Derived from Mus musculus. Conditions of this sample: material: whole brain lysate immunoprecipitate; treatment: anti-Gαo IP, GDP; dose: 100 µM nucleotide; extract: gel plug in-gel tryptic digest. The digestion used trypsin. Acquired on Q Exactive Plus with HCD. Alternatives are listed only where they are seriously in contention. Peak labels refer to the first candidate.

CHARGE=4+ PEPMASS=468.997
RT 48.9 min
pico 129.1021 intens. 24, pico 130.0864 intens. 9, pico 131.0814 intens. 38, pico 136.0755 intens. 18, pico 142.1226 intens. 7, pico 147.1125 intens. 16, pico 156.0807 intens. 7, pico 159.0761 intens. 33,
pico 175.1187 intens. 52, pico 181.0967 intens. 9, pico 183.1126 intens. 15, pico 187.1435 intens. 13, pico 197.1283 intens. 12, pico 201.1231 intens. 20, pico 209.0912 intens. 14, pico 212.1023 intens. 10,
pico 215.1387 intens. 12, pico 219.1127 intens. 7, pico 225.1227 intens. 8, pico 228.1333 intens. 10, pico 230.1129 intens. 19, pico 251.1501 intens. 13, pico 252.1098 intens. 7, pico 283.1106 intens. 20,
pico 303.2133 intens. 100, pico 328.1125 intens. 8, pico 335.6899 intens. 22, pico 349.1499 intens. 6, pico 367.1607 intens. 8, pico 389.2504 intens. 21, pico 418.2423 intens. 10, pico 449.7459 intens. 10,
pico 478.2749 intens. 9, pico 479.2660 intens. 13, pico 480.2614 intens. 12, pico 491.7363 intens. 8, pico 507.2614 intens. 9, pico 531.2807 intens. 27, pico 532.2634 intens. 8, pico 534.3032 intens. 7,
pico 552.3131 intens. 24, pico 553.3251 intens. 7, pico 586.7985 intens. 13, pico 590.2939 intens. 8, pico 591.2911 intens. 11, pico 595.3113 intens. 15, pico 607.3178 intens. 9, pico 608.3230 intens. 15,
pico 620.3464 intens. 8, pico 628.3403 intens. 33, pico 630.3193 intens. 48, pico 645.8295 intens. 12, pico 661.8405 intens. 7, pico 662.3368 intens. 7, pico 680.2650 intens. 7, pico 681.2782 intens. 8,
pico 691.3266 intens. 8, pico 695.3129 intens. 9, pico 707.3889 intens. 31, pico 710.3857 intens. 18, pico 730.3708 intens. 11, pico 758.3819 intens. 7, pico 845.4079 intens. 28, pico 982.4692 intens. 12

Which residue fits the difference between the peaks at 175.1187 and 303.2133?
Peak-to-peak difference 128.0946; matches lysine (K), residue mass 128.0950.

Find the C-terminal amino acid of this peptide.
Arginine, symbol R.

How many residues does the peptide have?
The peptide is 17 residues long.

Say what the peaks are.
175.1187 y1+, 303.2133 y2+, 418.2423 y3+, 630.3193 y5+, 758.3819 y6+, 845.4079 y7+, 982.4692 y8+, 491.7363 y8++, 661.8405 y11++, 730.3708 y12++, 159.0761 b2+, 230.1129 b3+, 212.1023 b3-H2O+, 662.3368 b13-NH3++, 131.0814 a2+, 328.1125 internal-PDD, 478.2749 internal-LHNI

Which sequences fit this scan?
ASAALHNIIHSQPDDKR (confidence 0.99)

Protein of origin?
Adenomatous polyposis coli protein (Apc, Q61315), residues 381 to 397.

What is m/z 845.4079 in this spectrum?
The signal at m/z 845.4079 is annotated y7+: the last 7 residues (SQPDDKR), charge 1+.

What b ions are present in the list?
b2 and b3.